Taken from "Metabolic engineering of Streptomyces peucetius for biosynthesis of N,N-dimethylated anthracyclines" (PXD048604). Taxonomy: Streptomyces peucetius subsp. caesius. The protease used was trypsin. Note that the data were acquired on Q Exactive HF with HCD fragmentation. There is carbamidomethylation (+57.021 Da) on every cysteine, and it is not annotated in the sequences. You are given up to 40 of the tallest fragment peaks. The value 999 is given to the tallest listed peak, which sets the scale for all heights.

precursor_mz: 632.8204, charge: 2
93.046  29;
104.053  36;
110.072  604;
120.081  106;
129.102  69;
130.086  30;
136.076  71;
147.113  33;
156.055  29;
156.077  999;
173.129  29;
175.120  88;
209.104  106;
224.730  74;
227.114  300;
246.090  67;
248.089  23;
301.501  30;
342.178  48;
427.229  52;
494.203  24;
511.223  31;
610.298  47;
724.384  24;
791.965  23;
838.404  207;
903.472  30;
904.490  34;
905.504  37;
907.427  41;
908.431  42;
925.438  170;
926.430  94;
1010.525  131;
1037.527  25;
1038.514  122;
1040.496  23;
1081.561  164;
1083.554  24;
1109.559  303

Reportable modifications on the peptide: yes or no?
Yes. Modification entry: cyclisation to pyroglutamate on the N-terminus.

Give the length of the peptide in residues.
Its length is 12 residues.

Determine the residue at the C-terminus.
Histidine, i.e. H.

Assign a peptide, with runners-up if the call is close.
[-17.0265]-QGARDVIDSIAH
Confidence: near certain

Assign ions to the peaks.
156.077: y1; 110.072: imm. H; 1109.559: b11; 227.114: y2; 838.404: b8; 925.438: b9; 1081.561: a11; 1010.525: a10; 1038.514: b10; 209.104: y2-H2O; 427.229: y4; 610.298: b6; 908.431: b9-H2O 13C; 907.427: b9-H2O; 511.223: b5; 494.203: b5-NH3

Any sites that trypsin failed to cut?
1, namely after R4.